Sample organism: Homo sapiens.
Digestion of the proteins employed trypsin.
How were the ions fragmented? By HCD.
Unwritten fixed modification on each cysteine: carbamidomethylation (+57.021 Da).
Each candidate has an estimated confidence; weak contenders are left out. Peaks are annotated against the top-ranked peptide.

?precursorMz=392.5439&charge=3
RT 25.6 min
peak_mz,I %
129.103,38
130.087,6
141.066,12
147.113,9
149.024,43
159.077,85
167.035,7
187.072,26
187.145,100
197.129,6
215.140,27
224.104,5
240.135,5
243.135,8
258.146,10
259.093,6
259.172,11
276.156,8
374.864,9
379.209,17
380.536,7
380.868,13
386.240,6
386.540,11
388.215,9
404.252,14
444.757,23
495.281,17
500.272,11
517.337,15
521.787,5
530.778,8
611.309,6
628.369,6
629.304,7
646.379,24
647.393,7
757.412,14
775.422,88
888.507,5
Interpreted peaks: 147.113 y1 +K, 276.156 y2 +E, 404.252 y3 +K, 517.337 y4 +L, 259.172 y4++, 646.379 y5 +E, 775.422 y6 +Q(deam), 388.215 y6++, 888.507 y7 +I, 444.757 y7++, 495.281 y8++ +T, 187.072 b2 +DA, 129.103 y1-H2O, 130.087 y1-NH3, 258.146 y2-H2O, 386.240 y3-H2O, 628.369 y5-H2O, 757.412 y6-H2O, 379.209 y6-H2O++, 159.077 a2, 386.540 precursor-H2O+++, 187.145 internal TI-CO, 197.129 internal TI-H2O, 215.140 internal TI, 243.135 internal IQ(deam), 259.093 internal Q(deam)E, 500.272 internal Q(deam)ELK
Likeliest peptide: DATIQ(deam)ELKEK
P(correct): 99%
Error: +1.5 ppm | Cleavages seen: 8 of 9 | Source protein: Tuftelin (TUFT1, Q9NNX1) | Location: 320-329 | Order not shown by the fragments: D1-A2